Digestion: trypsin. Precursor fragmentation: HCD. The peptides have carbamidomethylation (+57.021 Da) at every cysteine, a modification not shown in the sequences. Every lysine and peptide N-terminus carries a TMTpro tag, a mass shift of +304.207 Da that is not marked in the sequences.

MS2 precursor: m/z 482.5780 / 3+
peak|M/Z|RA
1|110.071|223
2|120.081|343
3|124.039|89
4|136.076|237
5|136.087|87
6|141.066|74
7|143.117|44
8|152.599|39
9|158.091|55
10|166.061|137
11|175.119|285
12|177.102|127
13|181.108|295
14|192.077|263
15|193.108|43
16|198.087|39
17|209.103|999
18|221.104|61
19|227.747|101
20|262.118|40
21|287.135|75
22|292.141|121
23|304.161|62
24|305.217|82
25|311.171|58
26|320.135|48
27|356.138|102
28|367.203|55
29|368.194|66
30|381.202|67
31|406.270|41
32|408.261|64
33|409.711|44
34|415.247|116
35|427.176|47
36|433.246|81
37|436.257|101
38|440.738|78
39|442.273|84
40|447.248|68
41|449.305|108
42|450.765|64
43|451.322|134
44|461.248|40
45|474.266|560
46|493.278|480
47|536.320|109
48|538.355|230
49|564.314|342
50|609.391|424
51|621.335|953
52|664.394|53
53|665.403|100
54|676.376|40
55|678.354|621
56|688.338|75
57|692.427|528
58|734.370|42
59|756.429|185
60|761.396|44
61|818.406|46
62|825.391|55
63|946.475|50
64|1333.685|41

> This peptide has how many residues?
11 residues long.

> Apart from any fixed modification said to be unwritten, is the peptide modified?
Yes. Reportable: oxidation on M5.

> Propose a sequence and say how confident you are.
* MGAGM(ox)GFGLER 0.99

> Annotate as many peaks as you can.
120.081 [immonium F]; 158.091 [y1-17]; 175.119 [y1]; 262.118 [internal-GFG]; 287.135 [y2-17]; 304.161 [y2]; 305.217 [cleaved tag]; 311.171 [y5^2]; 408.261 [a1]; 436.257 [b1]; 461.248 [prec-64^3]; 474.266 [y4]; 493.278 [b2]; 536.320 [a3]; 564.314 [b3]; 621.335 [b4]; 678.354 [y6]; 761.396 [y7-64]; 825.391 [b6]; 946.475 [y10-64]